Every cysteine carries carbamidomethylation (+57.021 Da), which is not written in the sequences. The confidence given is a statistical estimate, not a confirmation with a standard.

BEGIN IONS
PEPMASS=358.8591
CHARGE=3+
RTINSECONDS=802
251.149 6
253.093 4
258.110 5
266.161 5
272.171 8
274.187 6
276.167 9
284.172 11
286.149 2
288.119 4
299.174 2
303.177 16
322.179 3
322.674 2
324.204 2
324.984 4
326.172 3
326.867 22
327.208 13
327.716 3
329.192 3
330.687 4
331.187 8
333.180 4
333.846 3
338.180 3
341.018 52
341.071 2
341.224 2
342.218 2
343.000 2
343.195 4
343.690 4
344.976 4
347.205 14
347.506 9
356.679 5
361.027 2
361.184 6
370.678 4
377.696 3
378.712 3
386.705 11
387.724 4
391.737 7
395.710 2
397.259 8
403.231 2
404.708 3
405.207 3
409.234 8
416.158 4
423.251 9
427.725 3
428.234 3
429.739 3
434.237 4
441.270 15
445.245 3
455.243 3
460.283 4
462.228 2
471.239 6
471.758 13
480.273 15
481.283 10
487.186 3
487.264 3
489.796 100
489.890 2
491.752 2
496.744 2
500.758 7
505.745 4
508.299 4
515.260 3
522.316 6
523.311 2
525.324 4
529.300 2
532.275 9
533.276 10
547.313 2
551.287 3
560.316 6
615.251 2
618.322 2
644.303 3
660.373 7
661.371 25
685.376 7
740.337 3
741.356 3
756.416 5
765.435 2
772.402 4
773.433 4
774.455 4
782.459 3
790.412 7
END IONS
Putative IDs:
1. GQVETYLHK: high
Molecular formula: C48H75N13O15
Calculated mass: 1073.5506 Da
Error: +4.6 ppm
Share of listed intensity explained: 15%
Bonds covered: 6 of 8
From protein: Tol-pal system protein YbgF (ygbF, Q1D227)
Precursor neutral mass: 1073.555 Da
Stretches of unproven order: G1-Q2, H8-K9
Peak assignments: y2-H2O = 266.161; y2 = 284.172; y5-H2O++ = 322.179; y5-NH3++ = 322.674; y5++ = 331.187; y6-H2O++ = 386.705; y6++ = 395.710; y3 = 397.259; y7++ = 445.245; y8-NH3++ = 500.758; y4 = 560.316; y5 = 661.371; y6-H2O = 772.402; y6 = 790.412
Probably co-isolated: LNALKEEVR (3+), giving y2 = 274.187; b3 = 299.174; y3 = 403.231; y4 = 532.275; y5 = 660.373

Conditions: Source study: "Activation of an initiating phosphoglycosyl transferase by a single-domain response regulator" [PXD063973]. This one is from Myxococcus xanthus DK 1622. Conditions of this sample: strain: DK1622 background; material: cells. Digested with trypsin. Instrument: Orbitrap Exploris 480, HCD.